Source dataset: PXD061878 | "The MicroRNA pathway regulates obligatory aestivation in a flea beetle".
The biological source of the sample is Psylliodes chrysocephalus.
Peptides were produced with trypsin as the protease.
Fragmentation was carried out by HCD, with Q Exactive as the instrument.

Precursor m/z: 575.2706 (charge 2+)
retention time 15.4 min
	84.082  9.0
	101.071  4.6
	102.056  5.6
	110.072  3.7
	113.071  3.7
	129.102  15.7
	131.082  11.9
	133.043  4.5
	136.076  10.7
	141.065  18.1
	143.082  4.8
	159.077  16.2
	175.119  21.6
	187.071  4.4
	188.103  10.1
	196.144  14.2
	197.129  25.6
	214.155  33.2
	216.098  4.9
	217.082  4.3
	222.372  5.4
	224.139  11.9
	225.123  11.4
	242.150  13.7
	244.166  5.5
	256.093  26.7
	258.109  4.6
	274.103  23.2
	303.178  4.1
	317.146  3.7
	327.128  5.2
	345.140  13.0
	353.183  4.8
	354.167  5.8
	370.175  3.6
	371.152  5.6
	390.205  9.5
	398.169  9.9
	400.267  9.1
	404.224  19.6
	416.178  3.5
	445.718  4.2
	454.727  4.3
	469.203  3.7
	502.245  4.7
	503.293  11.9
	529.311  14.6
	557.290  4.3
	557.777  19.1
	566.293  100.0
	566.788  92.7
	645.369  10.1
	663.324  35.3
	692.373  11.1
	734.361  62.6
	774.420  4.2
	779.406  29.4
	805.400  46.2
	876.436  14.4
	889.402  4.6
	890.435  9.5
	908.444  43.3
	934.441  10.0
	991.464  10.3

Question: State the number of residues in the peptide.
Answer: Its length is 11 residues.

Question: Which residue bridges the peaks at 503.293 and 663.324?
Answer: Measured gap 160.031 versus residue mass 160.031: a match to cysteine (C) with carbamidomethylation.

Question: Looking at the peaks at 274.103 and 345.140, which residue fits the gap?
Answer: Observed 71.037, residue mass 71.037, matched to alanine (A).

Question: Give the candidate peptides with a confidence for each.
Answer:
1. GTDAAAC[+57.0215]VTQR	0.99

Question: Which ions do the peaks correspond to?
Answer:
imm(Q)	101.071
a2	131.082
imm(C(cam))	133.043
b2-H2O	141.065
b2	159.077
y1	175.119
b3-H2O	256.093
internal-DAA	258.109
b3	274.103
y2	303.178
a4	317.146
b4-H2O	327.128
b4	345.140
b5-H2O	398.169
y3	404.224
b5	416.178
b6-H2O	469.203
y4	503.293
y5	663.324
y6	734.361
y7	805.400
y8	876.436
y9	991.464

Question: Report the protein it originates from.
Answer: Proteasome subunit alpha type (PSYICH_LOCUS7971, A0A9P0CYB7), residues 44 to 54.

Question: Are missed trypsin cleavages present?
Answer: Zero missed sites.

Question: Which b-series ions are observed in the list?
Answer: b2, b3, b4 and b5.